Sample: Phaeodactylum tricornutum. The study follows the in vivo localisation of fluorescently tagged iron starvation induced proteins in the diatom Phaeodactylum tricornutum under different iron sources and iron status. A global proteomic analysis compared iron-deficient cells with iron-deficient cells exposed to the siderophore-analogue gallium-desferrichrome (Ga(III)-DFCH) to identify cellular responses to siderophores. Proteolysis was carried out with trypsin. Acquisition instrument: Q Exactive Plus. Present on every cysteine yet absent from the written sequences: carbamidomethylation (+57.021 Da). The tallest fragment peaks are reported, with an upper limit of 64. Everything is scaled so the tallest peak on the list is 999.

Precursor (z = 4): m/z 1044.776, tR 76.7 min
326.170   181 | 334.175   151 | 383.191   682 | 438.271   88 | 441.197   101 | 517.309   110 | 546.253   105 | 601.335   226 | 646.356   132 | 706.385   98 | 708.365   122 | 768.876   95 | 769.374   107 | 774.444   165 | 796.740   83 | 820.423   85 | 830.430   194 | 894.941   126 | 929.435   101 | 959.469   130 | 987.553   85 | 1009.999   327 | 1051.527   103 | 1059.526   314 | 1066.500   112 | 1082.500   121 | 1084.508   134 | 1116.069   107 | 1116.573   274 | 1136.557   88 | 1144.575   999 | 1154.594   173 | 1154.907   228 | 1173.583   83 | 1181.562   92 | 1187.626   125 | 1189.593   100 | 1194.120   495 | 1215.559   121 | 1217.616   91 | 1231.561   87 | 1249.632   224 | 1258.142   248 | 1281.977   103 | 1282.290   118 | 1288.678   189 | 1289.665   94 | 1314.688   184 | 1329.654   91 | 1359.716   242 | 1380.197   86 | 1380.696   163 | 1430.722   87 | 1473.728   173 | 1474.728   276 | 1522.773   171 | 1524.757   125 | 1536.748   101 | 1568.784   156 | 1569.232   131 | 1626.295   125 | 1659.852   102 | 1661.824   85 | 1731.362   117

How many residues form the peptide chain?
A total of 38 residues.

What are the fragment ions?
m/z 517.31: y4
m/z 646.36: y5
m/z 774.44: y6
m/z 987.55: y8
m/z 1187.63: y10
m/z 1288.68: y11
m/z 1359.72: y12
m/z 1522.77: y13
m/z 1659.85: y14
m/z 830.43: y14++
m/z 894.94: y15++
m/z 959.47: y16++
m/z 1010.00: y17++
m/z 1059.53: y18++
m/z 1116.07: y19++
m/z 1144.58: y20++
m/z 1194.12: y21++
m/z 1258.14: y22++
m/z 1314.69: y23++
m/z 1380.20: y24++
m/z 1430.72: y25++
m/z 1524.76: y27++
m/z 334.18: b3
m/z 601.34: b6
m/z 1661.82: b16
m/z 1249.63: y22-NH3++
m/z 326.17: int(DPL)
m/z 383.19: int(PAVD)
m/z 441.20: int(DPLD)
m/z 1116.57: y19++ iso1
m/z 1380.70: y24++ iso1

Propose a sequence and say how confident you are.
GIYPAVDPLDSTSTMLQVGIVTEEHYATAENVKETLQR
How sure: 99%
Alternative assignments: nothing close

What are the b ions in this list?
b3, b6 and b16.

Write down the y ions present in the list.
y4, y5, y6, y8, y10, y11, y12, y13, y14, y15, y16, y17, y18, y19, y20, y21, y22, y23, y24, y25 and y27.